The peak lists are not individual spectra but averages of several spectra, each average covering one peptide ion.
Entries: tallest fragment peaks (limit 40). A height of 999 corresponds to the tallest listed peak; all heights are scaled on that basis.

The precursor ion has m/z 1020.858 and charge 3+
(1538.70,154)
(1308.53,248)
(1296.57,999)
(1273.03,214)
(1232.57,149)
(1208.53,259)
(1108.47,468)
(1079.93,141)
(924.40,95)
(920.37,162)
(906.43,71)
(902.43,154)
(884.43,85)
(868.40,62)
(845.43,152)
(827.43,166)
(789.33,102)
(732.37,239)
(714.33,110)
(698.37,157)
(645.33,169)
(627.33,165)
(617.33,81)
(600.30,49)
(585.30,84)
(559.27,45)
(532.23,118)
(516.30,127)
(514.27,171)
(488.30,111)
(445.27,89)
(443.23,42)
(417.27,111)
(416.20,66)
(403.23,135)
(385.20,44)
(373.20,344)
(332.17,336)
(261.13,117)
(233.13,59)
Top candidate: LFALAESLGGYESLAELPAIM(+15.99)THASVPEK
Confidence in the match: very strong
PTMs: oxidation on M21
Intensity explained: 79%
Cleavages seen: 14 of 28
Source protein: Cystathionine gamma-lyase (Cth, P18757)
Location: 333-361
Order taken from the database: L1-F2, G10-A15, E16-L17, A19-M21, T22-A24, S25-V26, P27-K29
Peak labels: y12 1296.57; y21++ 1108.47; y3 373.20; b3 332.17; y23++ 1208.53; y25++ 1308.53; b7 732.37; y24++ 1273.03; b6 645.33; b8-H2O 827.43; b6-H2O 627.33; b9 902.43; y14 1538.70; b8 845.43; y20++ 1079.93; b5 516.30; b2 261.13; a5 488.30; a4 417.27; b7-H2O 714.33; b4 445.27; b9-H2O 884.43; a6 617.33; y8 868.40; a2 233.13; y11++ 600.30; y5 559.27

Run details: The sample under study is from Rattus norvegicus. Which fragmentation method? CID. Fragment masses are of low resolution, good to about 0.5 m/z.